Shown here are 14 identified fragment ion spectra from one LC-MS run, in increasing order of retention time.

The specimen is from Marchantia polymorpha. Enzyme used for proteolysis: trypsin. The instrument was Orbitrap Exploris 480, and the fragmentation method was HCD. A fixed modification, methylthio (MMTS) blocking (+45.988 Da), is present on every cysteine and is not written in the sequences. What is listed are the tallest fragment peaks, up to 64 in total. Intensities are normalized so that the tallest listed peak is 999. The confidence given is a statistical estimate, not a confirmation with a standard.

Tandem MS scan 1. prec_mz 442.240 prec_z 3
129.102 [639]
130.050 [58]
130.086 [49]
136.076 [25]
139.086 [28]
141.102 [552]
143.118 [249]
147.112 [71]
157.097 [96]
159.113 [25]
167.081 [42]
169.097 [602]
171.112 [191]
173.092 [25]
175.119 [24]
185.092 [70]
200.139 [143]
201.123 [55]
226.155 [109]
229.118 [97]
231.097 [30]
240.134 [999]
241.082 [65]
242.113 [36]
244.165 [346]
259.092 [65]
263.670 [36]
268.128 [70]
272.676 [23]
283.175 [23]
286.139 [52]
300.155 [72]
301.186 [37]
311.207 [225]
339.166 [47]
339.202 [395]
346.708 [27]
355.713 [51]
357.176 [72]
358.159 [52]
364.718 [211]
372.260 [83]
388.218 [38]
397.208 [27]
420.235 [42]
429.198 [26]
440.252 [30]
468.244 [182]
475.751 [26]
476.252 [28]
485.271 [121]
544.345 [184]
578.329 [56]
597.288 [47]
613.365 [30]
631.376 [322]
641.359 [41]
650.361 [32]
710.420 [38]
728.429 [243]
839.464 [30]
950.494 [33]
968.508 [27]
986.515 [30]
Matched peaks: 129.10 = y1-H2O | 130.09 = y1-NH3 | 141.10 = a2 | 143.12 = AV-CO internal | 147.11 = y1 | 157.10 = PS-CO internal | 167.08 = PS-H2O internal | 169.10 = b2 | 171.11 = AV internal | 173.09 = TA internal | 185.09 = PS internal | 200.14 = AK internal | 201.12 = VE-CO internal | 226.16 = y2-H2O | 229.12 = VE internal | 231.10 = EE-CO internal | 240.13 = b3 | 241.08 = EE-H2O internal | 244.17 = y2 | 259.09 = EE internal | 263.67 = y5-H2O++ | 268.13 = PST-H2O internal | 272.68 = y5++ | 283.18 = TAK-H2O internal | 286.14 = PST internal | 300.16 = AVE internal | 301.19 = TAK internal | 311.21 = a4 | 339.20 = b4 | 355.71 = y7-H2O++ | 357.18 = PSTA internal | 358.16 = VEE internal | 364.72 = y7++ | 372.26 = y3 | 388.22 = STAK internal | 420.24 = y8-H2O++ | 429.20 = AVEE internal | 440.25 = a5 | 468.24 = b5 | 485.27 = PSTAK internal | 544.35 = y5 | 597.29 = b6 | 613.37 = y6-H2O | 631.38 = y6 | 710.42 = y7-H2O | 728.43 = y7 | 839.46 = y8-H2O | 968.51 = y9-H2O | 986.52 = y9
What it could be:
1. [+26.0157]-AAAVEEPSTAKPK (0.90)

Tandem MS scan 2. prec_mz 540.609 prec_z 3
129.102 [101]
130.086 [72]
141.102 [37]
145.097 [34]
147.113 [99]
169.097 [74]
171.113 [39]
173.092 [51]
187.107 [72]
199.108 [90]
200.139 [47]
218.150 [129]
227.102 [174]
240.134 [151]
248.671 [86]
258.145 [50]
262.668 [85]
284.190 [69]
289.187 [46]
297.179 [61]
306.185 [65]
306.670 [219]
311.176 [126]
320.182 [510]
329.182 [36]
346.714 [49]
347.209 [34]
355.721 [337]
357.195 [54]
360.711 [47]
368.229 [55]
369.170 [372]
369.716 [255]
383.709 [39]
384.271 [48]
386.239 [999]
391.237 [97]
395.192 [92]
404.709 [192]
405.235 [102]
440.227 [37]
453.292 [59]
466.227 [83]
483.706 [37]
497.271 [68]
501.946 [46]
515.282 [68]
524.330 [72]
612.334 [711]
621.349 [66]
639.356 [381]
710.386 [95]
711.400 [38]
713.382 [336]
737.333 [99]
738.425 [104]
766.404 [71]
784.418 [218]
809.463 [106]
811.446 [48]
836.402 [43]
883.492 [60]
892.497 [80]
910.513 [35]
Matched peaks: 129.10 = y1-H2O | 130.09 = y1-NH3 | 141.10 = PA-CO internal | 145.10 = y3++ | 147.11 = y1 | 169.10 = PA internal | 171.11 = VA internal | 173.09 = AT internal | 199.11 = TP internal | 200.14 = y2-H2O | 218.15 = y2 | 227.10 = PE internal | 240.13 = PAA internal | 258.15 = y5++ | 262.67 = b5-H3PO4++ | 289.19 = y3 | 306.67 = y6++ | 320.18 = b6-H3PO4++ | 357.20 = y7++ | 368.23 = y4-H2O | 369.17 = b6++ | 369.72 = b7-H3PO4++ | 383.71 = y8-H2O++ | 384.27 = b3 | 386.24 = y4 | 395.19 = PEPA internal | 405.24 = b8-H3PO4++ | 453.29 = b4-H3PO4 | 466.23 = PEPAA internal | 497.27 = y5-H2O | 515.28 = y5 | 524.33 = b5-H3PO4 | 612.33 = y6 | 639.36 = b6-H3PO4 | 713.38 = y7 | 737.33 = b6 | 738.43 = b7-H3PO4 | 766.40 = y8-H2O | 784.42 = y8 | 809.46 = b8-H3PO4 | 836.40 = b7 | 883.49 = y9 | 910.51 = b9-H3PO4
What it could be:
1. RKVS[+79.9663]ADVATPEPAAK (0.98)

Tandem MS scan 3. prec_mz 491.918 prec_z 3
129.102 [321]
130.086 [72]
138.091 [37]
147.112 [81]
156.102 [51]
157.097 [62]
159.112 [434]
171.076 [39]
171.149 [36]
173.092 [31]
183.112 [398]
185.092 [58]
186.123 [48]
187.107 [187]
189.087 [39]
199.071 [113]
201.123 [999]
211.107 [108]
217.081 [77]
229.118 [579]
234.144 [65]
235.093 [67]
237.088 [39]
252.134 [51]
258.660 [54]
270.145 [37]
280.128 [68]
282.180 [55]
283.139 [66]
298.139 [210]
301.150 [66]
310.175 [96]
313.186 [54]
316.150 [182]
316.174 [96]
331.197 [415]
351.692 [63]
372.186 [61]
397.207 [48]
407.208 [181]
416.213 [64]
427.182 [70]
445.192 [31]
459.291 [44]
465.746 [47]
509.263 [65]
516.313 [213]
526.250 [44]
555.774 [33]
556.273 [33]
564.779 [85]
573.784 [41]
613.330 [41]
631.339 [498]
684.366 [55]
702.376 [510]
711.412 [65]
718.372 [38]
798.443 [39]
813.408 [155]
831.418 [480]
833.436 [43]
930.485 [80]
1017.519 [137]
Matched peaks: 129.10 = y1-H2O | 130.09 = y1-NH3 | 147.11 = y1 | 157.10 = y3-H2O++ | 159.11 = SV-CO internal | 185.09 = PS internal | 186.12 = GK internal | 187.11 = SV internal | 189.09 = ES-CO internal | 199.07 = ES-H2O internal | 201.12 = a2 | 211.11 = b2-H2O | 217.08 = ES internal | 229.12 = b2 | 234.14 = y2 | 258.66 = y5++ | 298.14 = VES-H2O internal | 301.15 = N[+0.9840]GK internal | 310.18 = b3-H2O | 313.19 = y3-H2O | 316.15 = VES internal | 316.17 = y6++ | 331.20 = y3 | 351.69 = y7++ | 372.19 = AN[+0.9840]GK internal | 407.21 = y8-H2O++ | 416.21 = y8++ | 445.19 = ESVE internal | 459.29 = y4 | 465.75 = y9++ | 509.26 = y10++ | 516.31 = y5 | 526.25 = b5-H2O | 564.78 = y11-H2O++ | 573.78 = y11++ | 613.33 = y6-H2O | 631.34 = y6 | 684.37 = y7-H2O | 702.38 = y7 | 813.41 = y8-H2O | 831.42 = y8 | 930.49 = y9 | 1017.52 = y10
What it could be:
1. EVVESVEAN[+0.9840]GKPSK (0.99)

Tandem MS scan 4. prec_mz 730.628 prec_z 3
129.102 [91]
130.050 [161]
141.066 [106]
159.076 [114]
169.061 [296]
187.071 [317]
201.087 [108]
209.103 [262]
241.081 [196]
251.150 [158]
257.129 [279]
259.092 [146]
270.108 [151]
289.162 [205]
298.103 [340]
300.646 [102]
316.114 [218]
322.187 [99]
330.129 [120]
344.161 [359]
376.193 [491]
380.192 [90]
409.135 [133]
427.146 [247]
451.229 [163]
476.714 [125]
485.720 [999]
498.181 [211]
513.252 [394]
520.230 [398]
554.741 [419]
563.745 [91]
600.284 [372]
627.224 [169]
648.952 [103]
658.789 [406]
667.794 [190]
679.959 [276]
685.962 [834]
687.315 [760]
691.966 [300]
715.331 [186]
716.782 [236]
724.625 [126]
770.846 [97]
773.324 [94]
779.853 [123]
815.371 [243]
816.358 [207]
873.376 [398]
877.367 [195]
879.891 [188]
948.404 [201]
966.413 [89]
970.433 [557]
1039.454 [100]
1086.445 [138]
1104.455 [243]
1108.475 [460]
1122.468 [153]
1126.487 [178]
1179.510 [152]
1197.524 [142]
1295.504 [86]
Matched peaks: 159.08 = a2 | 169.06 = b2-H2O | 187.07 = b2 | 201.09 = EA internal | 209.10 = HA internal | 241.08 = EE-H2O internal | 251.15 = LH internal | 257.13 = y5++ | 259.09 = EE internal | 289.16 = y3 | 298.10 = b3-H2O | 300.65 = y6++ | 316.11 = b3 | 322.19 = LHA internal | 330.13 = EEA internal | 344.16 = y7++ | 376.19 = y4 | 380.19 = ELH internal | 427.15 = b4-H2O | 451.23 = AELH internal | 476.71 = y10-H2O++ | 485.72 = y10++ | 498.18 = b5-H2O | 513.25 = y5 | 520.23 = y11-H3PO4++ | 563.75 = y12-H3PO4++ | 600.28 = y6 | 627.22 = b6-H2O | 667.79 = y14-H3PO4++ | 687.32 = y7 | 716.78 = y14++ | 724.63 = prec-H2O+++ | 773.32 = y15++ | 816.36 = y8 | 873.38 = y9 | 877.37 = b8-H2O | 948.40 = b9-H2O | 966.41 = b9 | 970.43 = y10 | 1039.45 = y11-H3PO4 | 1122.47 = b11-H3PO4 | 1126.49 = y12-H3PO4 | 1197.52 = y13-H3PO4 | 1295.50 = y13
What it could be:
1. EGEEAELHASS[+79.9663]PGESSHSGGR (0.98)

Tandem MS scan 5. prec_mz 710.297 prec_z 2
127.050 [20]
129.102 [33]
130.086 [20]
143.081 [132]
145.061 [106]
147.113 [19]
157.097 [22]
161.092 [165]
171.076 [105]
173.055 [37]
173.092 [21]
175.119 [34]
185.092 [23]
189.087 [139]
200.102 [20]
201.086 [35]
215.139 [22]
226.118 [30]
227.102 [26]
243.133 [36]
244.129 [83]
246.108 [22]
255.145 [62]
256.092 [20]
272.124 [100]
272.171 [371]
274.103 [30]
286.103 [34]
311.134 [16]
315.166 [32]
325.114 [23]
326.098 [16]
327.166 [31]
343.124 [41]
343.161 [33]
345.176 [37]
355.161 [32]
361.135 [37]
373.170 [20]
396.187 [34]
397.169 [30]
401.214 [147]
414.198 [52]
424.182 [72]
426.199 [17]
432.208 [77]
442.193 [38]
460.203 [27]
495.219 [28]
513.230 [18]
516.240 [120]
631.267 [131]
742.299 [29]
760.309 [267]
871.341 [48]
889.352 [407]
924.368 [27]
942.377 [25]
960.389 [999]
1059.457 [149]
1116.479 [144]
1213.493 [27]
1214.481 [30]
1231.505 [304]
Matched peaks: 129.10 = GV-CO internal | 145.06 = N[+0.9840]G-CO internal | 157.10 = GV internal | 161.09 = a2 | 171.08 = b2-H2O | 173.06 = N[+0.9840]G internal | 173.09 = AE-CO internal | 175.12 = y1 | 189.09 = b2 | 201.09 = AE internal | 227.10 = EP internal | 255.15 = y2-NH3 | 256.09 = TN[+0.9840]G-H2O internal | 272.12 = N[+0.9840]GV internal | 272.17 = y2 | 274.10 = TN[+0.9840]G internal | 286.10 = b3-H2O | 343.12 = b4-H2O | 343.16 = N[+0.9840]GVA internal | 361.14 = b4 | 373.17 = TN[+0.9840]GV internal | 401.21 = y3 | 432.21 = a5 | 442.19 = b5-H2O | 460.20 = b5 | 513.23 = b6-H2O | 516.24 = y4 | 631.27 = y5 | 742.30 = y6-H2O | 760.31 = y6 | 871.34 = y7-H2O | 889.35 = y7 | 942.38 = y8-H2O | 960.39 = y8 | 1059.46 = y9 | 1116.48 = y10 | 1213.49 = y11-H2O | 1214.48 = y11-NH3 | 1231.51 = y11
What it could be:
1. STN[+0.9840]GVAEEDDEPR (0.99)

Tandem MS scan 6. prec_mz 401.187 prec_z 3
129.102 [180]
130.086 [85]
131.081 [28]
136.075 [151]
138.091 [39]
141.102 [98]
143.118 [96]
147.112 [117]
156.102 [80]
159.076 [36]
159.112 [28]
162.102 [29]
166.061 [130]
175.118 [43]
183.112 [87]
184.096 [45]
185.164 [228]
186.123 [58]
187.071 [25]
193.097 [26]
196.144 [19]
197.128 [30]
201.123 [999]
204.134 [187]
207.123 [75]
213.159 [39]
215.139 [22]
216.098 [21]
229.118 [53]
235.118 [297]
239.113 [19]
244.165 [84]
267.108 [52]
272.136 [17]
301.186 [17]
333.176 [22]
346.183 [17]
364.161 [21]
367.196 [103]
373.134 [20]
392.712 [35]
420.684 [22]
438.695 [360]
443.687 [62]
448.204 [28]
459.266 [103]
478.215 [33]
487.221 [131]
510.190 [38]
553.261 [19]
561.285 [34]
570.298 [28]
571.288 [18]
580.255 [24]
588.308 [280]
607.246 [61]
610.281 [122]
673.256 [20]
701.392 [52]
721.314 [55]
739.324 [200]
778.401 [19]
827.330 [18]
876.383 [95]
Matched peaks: 129.10 = y1-H2O | 130.09 = y1-NH3 | 136.08 = immonium Y | 147.11 = y1 | 159.08 = EG-CO internal | 186.12 = y2-H2O | 187.07 = EG internal | 201.12 = a2 | 204.13 = y2 | 207.12 = PH-CO internal | 229.12 = b2 | 235.12 = PH internal | 239.11 = HE-CO internal | 267.11 = HE internal | 364.16 = PHE internal | 367.20 = y3 | 373.13 = EGGE internal | 438.70 = y8++ | 478.22 = y9-H2O++ | 487.22 = y9++ | 553.26 = y5 | 607.25 = PHEGGE internal | 610.28 = y6 | 721.31 = y7-H2O | 739.32 = y7 | 876.38 = y8
What it could be:
1. DLPHEGGEYGK (0.99)

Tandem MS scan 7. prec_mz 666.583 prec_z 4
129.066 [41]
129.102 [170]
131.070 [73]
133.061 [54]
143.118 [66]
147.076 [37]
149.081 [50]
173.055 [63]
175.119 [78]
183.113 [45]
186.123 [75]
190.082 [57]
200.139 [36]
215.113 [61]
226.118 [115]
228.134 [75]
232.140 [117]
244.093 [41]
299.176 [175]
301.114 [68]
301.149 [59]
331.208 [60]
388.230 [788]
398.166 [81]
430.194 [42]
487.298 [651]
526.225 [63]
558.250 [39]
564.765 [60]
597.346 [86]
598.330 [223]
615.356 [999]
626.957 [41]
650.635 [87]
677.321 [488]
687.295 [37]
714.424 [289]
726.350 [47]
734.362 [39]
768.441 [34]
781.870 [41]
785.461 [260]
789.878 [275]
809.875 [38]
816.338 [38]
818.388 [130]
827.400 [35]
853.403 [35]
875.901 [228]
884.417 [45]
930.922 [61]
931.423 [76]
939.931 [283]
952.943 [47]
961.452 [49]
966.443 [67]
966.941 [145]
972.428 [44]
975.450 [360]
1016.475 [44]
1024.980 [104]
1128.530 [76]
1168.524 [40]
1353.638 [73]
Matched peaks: 173.06 = GN[+0.9840] internal | 175.12 = y1 | 186.12 = b2 | 200.14 = VQ-CO internal | 215.11 = y2-NH3 | 226.12 = PQ internal | 228.13 = VQ internal | 232.14 = y2 | 244.09 = N[+0.9840]Q internal | 301.11 = QGN[+0.9840] internal | 301.15 = b3 | 331.21 = y3 | 388.23 = y4 | 398.17 = PQGN[+0.9840] internal | 430.19 = b4 | 487.30 = y5 | 526.23 = PQGN[+0.9840]Q internal | 558.25 = b5 | 564.77 = b10++ | 598.33 = y6-NH3 | 615.36 = y6 | 626.96 = b17+++ | 650.64 = b18+++ | 677.32 = b12++ | 687.30 = b6 | 714.42 = y7 | 726.35 = b20+++ | 768.44 = y8-NH3 | 785.46 = y8 | 789.88 = b14++ | 809.88 = b15-NH3++ | 816.34 = b7 | 818.39 = b15++ | 875.90 = b16++ | 930.92 = b17-H2O++ | 931.42 = b17-NH3++ | 939.93 = b17++ | 966.44 = b18-H2O++ | 966.94 = b18-NH3++ | 972.43 = b9 | 975.45 = b18++ | 1016.48 = b19-NH3++ | 1024.98 = b19++ | 1128.53 = b10 | 1353.64 = b12
What it could be:
1. GKDEQEEGVRPQPQGN[+0.9840]QAVQVGVGR (0.98)

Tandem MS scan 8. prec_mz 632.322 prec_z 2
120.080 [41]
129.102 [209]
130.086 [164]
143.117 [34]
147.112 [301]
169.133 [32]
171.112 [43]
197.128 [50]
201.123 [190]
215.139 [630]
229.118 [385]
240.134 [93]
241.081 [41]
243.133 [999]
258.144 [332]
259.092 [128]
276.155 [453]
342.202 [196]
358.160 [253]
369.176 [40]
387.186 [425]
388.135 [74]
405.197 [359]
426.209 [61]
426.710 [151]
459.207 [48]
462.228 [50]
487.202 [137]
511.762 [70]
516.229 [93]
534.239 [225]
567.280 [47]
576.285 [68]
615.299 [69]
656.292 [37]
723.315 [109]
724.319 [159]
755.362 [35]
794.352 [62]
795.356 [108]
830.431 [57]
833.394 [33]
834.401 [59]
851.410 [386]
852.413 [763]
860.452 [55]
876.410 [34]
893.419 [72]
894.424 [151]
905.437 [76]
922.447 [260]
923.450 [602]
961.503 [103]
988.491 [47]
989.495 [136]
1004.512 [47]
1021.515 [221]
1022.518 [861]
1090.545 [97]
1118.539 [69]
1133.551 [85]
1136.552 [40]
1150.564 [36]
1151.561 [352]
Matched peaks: 129.10 = y1-H2O | 130.09 = y1-NH3 | 143.12 = VA-CO internal | 147.11 = y1 | 169.13 = PV-CO internal | 171.11 = VA internal | 197.13 = PV internal | 201.12 = EV-CO internal | 215.14 = a2 | 229.12 = EV internal | 241.08 = EE-H2O internal | 243.13 = b2 | 258.14 = y2-H2O | 259.09 = EE internal | 276.16 = y2 | 342.20 = b3 | 387.19 = y3-H2O | 405.20 = y3 | 426.21 = y7++ | 833.39 = y7-H2O | 851.41 = y7 | 922.45 = y8 | 988.49 = b9 | 1021.52 = y9 | 1150.56 = y10
What it could be:
1. LEVAPVVEEEK, carrying a sodium ion in place of a proton (+21.982 Da) at an undetermined site (0.90)

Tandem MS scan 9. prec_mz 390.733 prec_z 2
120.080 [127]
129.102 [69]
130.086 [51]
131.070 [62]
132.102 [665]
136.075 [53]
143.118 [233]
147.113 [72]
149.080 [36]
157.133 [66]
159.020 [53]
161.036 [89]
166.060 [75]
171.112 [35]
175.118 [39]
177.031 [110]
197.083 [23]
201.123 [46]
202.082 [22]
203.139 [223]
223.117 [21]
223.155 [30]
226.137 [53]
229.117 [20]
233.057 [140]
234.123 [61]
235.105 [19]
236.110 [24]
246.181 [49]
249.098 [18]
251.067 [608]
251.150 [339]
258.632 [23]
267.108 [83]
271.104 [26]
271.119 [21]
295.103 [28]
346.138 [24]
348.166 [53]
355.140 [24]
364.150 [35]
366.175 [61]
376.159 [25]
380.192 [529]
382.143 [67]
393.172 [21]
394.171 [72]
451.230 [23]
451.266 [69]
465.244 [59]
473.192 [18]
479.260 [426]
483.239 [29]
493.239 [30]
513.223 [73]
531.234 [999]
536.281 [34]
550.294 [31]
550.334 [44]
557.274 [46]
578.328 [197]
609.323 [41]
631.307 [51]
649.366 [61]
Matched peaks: 132.10 = y1 | 203.14 = y2 | 223.16 = a2 | 251.15 = b2 | 348.17 = HEV-H2O internal | 366.18 = HEV internal | 380.19 = b3 | 451.27 = a4 | 465.24 = HEVV internal | 479.26 = b4 | 550.33 = a5 | 578.33 = b5 | 649.37 = b6
What it could be:
1. LHEVVAL (0.95)

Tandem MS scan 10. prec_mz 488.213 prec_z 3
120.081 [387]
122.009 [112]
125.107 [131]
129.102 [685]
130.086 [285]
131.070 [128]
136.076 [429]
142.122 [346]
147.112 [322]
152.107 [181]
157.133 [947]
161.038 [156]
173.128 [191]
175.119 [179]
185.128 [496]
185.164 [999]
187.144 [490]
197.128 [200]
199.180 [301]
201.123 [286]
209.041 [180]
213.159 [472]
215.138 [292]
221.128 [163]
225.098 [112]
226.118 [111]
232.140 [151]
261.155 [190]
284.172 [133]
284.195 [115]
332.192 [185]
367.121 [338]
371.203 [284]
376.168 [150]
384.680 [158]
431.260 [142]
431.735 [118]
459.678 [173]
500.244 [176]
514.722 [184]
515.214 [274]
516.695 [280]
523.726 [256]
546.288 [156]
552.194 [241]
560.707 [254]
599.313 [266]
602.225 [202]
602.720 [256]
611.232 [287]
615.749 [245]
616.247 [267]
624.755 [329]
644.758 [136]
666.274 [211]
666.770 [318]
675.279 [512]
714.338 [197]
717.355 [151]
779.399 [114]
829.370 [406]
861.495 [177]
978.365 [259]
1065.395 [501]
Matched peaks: 129.10 = y1-H2O | 130.09 = y1-NH3 | 136.08 = immonium Y | 147.11 = y1 | 187.14 = a2 | 197.13 = b2-H2O | 215.14 = b2 | 261.16 = y2 | 332.19 = y3 | 431.26 = y4 | 514.72 = y9-H2O++ | 515.21 = y9-NH3++ | 523.73 = y9++ | 546.29 = y5 | 615.75 = y11-H2O++ | 616.25 = y11-NH3++ | 624.76 = y11++ | 666.27 = y12-H2O++ | 666.77 = y12-NH3++ | 675.28 = y12++
What it could be:
1. LTSDYDALDVANK with a calcium ion in place of two protons (+37.947 Da); the site is not settled (0.90)

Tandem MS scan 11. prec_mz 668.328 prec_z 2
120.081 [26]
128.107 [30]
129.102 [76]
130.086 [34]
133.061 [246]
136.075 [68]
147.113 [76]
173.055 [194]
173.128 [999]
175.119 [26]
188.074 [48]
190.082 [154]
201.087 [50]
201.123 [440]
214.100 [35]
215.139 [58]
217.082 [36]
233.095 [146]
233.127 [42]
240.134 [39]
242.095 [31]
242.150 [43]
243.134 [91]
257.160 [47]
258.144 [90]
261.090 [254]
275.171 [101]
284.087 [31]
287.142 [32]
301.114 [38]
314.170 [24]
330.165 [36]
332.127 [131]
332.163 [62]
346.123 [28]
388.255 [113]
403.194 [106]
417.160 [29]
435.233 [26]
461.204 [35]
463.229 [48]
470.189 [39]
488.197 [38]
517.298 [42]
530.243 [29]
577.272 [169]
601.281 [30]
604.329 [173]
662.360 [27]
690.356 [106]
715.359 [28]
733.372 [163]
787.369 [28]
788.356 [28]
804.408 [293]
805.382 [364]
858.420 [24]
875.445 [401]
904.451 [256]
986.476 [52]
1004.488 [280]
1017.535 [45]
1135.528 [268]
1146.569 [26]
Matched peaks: 129.10 = y1-H2O | 130.09 = y1-NH3 | 147.11 = y1 | 173.13 = a2 | 201.09 = EA internal | 201.12 = b2 | 215.14 = EL-CO internal | 217.08 = ES internal | 233.10 = ME-CO internal | 242.15 = LQ internal | 243.13 = EL internal | 257.16 = y2-H2O | 258.14 = y2-NH3 | 261.09 = ME internal | 275.17 = y2 | 330.17 = SEL internal | 332.13 = MEA internal | 332.16 = b3 | 346.12 = ESE internal | 388.26 = y3 | 417.16 = AESE internal | 461.20 = b4 | 517.30 = y4 | 604.33 = y5 | 715.36 = y6-H2O | 733.37 = y6 | 804.41 = y7 | 858.42 = y8-NH3 | 875.45 = y8 | 986.48 = y9-H2O | 1004.49 = y9 | 1135.53 = y10
What it could be:
1. SIMEAAESELQK (0.99)

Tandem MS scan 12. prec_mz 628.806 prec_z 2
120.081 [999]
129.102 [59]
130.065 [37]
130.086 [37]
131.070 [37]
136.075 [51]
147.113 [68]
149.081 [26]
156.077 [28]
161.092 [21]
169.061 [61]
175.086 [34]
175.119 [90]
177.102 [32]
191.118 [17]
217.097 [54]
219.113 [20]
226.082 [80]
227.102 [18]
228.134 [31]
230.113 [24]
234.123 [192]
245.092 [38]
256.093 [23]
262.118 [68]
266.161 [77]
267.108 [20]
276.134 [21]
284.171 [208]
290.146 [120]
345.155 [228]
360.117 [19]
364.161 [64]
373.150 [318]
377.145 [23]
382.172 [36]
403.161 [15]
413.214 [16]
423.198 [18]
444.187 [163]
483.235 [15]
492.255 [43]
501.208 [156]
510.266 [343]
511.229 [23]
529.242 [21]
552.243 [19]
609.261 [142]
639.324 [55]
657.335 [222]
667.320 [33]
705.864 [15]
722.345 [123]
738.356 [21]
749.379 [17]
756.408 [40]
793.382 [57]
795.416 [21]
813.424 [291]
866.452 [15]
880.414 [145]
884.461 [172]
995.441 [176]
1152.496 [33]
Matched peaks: 120.08 = immonium F | 129.10 = y1-H2O | 130.09 = y1-NH3 | 147.11 = y1 | 169.06 = b2 | 191.12 = FA-CO internal | 219.11 = FA internal | 226.08 = b3 | 227.10 = PE internal | 228.13 = AGV internal | 266.16 = y2-H2O | 267.11 = EH internal | 276.13 = GFA internal | 284.17 = y2 | 345.16 = a4 | 364.16 = PEH internal | 373.15 = b4 | 413.21 = y3 | 444.19 = b5 | 492.26 = y4-H2O | 501.21 = b6 | 510.27 = y4 | 511.23 = FPEH internal | 639.32 = y5-H2O | 657.34 = y5 | 756.41 = y6 | 795.42 = y7-H2O | 813.42 = y7 | 866.45 = y8-H2O | 884.46 = y8
What it could be:
1. AD[-18.0106]GFAGVFPEHK (0.90)

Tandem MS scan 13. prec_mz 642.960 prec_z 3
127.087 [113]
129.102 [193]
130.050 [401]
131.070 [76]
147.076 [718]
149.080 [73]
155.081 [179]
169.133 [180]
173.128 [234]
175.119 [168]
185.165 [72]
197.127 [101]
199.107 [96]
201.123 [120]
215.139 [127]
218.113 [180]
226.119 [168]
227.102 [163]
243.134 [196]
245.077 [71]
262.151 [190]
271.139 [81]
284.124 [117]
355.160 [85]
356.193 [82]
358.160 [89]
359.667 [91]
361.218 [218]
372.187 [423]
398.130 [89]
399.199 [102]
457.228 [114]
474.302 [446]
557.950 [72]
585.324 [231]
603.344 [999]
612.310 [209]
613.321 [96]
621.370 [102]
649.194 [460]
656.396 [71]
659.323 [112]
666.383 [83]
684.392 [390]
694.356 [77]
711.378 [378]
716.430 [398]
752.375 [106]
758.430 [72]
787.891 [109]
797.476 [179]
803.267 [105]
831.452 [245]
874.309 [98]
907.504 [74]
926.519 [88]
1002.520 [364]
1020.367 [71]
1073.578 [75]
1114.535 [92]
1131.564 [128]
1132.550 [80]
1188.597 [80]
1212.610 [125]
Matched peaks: 130.05 = y1-NH3 | 147.08 = y1 | 218.11 = y2 | 226.12 = PGA internal | 271.14 = b3 | 284.12 = PEG internal | 355.16 = y4-NH3 | 356.19 = QQV internal | 372.19 = y4 | 399.20 = b4 | 612.31 = b6 | 649.19 = PEGCTD internal | 694.36 = b7-NH3 | 711.38 = b7 | 907.50 = b9 | 1020.37 = y10
What it could be:
1. AAQQVNVPVPEGCTDPGAQ (0.90)

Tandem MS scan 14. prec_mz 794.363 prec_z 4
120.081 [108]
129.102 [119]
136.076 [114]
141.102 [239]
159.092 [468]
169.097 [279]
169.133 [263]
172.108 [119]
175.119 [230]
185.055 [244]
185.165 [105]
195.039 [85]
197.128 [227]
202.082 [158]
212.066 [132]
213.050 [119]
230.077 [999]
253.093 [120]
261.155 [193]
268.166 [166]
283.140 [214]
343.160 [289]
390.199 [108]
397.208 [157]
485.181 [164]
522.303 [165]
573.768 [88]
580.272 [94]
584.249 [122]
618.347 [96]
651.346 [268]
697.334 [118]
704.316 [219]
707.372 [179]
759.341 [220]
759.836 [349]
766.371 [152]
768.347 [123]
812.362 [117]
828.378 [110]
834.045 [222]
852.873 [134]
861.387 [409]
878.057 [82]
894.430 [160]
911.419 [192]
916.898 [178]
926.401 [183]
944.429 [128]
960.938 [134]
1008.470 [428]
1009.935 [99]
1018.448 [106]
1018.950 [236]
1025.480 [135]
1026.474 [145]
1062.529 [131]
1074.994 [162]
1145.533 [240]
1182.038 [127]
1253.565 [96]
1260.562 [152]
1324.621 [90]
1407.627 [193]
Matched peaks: 120.08 = immonium F | 136.08 = immonium Y | 159.09 = immonium W | 175.12 = y1 | 202.08 = a2 | 212.07 = b2-H2O | 213.05 = b2-NH3 | 230.08 = b2 | 253.09 = HD internal | 343.16 = b3 | 485.18 = TMHD internal | 522.30 = y4 | 651.35 = y5 | 704.32 = y11++ | 759.34 = y12-H2O++ | 759.84 = y12-NH3++ | 766.37 = y6 | 768.35 = y12++ | 834.05 = y20+++ | 852.87 = y13-NH3++ | 861.39 = y13++ | 894.43 = y7 | 911.42 = y22+++ | 916.90 = y14-NH3++ | 926.40 = b8 | 944.43 = y23+++ | 960.94 = y15++ | 1008.47 = y8 | 1009.94 = y16-NH3++ | 1018.45 = y16++ | 1018.95 = y16++ M+1 | 1025.48 = b9 | 1074.99 = y17++ | 1145.53 = y9 | 1182.04 = y19++ | 1260.56 = y10 | 1324.62 = b12 | 1407.63 = y11
What it could be:
1. DNLVTMHDVLDAQWQFDHNQDEAYLR via the M+1 peak (0.99)